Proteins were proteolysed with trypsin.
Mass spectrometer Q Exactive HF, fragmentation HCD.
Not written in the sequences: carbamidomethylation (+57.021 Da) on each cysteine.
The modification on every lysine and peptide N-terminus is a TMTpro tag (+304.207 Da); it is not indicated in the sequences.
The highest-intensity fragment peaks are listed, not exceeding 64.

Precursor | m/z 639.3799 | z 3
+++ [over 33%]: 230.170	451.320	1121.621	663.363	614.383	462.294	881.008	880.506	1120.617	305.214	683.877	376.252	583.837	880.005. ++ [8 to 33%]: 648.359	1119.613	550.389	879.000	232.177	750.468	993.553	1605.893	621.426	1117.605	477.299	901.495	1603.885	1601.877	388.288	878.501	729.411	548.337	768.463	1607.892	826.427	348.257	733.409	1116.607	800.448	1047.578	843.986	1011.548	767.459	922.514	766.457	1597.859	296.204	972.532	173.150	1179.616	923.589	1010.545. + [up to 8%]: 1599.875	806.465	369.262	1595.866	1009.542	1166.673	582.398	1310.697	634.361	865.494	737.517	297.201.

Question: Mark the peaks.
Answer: 451.320 (y1+); 462.294 (b3++); 305.214 (intact tag); 683.877 (b8++); 583.837 (b6++); 648.359 (b7++); 550.389 (y2+); 750.468 (y4+); 993.553 (y7+); 621.426 (y3+); 733.409 (b9++); 922.514 (y6+); 1179.616 (y9+); 369.262 (b1++); 1166.673 (b6+); 865.494 (y5+); 737.517 (b1+)

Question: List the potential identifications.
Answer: KADAGDEAVK
Posterior probability: 99%
Alternatives: none close